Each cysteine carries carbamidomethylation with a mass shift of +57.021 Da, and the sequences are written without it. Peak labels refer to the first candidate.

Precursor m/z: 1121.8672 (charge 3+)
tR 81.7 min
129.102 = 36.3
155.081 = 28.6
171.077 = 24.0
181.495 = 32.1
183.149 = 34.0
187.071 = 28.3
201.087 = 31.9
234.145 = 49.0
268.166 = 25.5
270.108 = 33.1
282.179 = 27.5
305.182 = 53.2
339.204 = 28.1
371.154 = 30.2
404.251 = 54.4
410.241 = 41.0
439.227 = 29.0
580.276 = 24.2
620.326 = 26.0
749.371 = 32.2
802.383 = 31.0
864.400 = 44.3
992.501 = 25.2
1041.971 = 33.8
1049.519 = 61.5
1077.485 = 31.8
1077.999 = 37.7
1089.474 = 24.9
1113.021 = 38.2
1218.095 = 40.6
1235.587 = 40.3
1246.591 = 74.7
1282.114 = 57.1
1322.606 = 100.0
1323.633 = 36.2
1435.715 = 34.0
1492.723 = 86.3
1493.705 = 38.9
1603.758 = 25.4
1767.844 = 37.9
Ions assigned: 234.145 y2 +SK, 305.182 y3 +A, 404.251 y4 +V, 620.326 y6 +TD, 749.371 y7 +E, 864.400 y8 +D, 992.501 y9 +K, 1049.519 y10 +G, 1235.587 y12 +DA, 1322.606 y13 +S, 1435.715 y14 +L, 1492.723 y15 +G, 1767.844 y17 +FQ, 1041.971 y20++ +GEE, 1077.485 y21++ +A, 1113.021 y22++ +A, 1218.095 y24++ +PL, 1246.591 y25++ +G, 1282.114 y26++ +A, 201.087 b2 +AE, 129.102 y1-H2O, 1603.758 y16-NH3, 802.383 y16-NH3++, 270.108 b3-H2O, 371.154 b4-H2O, 155.081 internal-GP, 187.071 internal-GE, 268.166 internal-GPL, 339.204 internal-AGPL, 410.241 internal-PLAAG
Interpretation: AESTGGLNAAGPLAAGEEFQGLSDAGKDETDVASK
Est. probability: 99%
Mods: none
Monoisotopic mass: 3362.5750 Da
Precursor error: +1.4 ppm
Matched intensity: 80%
Bonds covered: 20 of 34
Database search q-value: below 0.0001

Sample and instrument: This sample is of Toxoplasma gondii ME49 origin. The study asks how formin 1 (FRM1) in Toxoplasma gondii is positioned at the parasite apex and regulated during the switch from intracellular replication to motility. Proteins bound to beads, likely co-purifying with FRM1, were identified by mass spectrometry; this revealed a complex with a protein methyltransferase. Sample details: strain: ME49; extract: in-gel tryptic digest. Protein cleavage by trypsin. Acquisition was done on Orbitrap Eclipse.